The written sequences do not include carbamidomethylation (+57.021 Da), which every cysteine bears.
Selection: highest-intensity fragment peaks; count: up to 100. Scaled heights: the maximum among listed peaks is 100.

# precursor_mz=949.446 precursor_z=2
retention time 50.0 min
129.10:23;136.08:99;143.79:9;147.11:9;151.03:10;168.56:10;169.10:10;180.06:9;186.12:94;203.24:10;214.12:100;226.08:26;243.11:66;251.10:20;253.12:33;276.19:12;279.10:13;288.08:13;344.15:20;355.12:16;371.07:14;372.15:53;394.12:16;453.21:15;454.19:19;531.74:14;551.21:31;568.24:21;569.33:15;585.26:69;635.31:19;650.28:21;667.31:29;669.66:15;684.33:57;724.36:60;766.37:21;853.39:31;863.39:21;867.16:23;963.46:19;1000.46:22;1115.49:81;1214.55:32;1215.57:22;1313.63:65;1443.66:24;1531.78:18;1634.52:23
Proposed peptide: NVNQEVVDFEKLDDYA (confidence 0.99)
Modifications: none
Molecular formula: C83H124N20O31
Intensity explained: 68%
Annotation: {"253.12": "y2", "724.36": "y6", "853.39": "y7", "1000.46": "y8", "1115.49": "y9", "1214.55": "y10", "1313.63": "y11", "214.12": "b2", "585.26": "b5", "684.33": "b6", "568.24": "b5-NH3", "667.31": "b6-NH3", "766.37": "b7-NH3", "186.12": "a2", "243.11": "int(NQ)", "251.10": "int(DY-CO)", "279.10": "int(DY)", "344.15": "int(LDD)", "372.15": "int(NQE)", "394.12": "int(DDY)", "136.08": "imm(Y)"}

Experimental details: The sample is from Homo sapiens. Fragment ions were generated by HCD.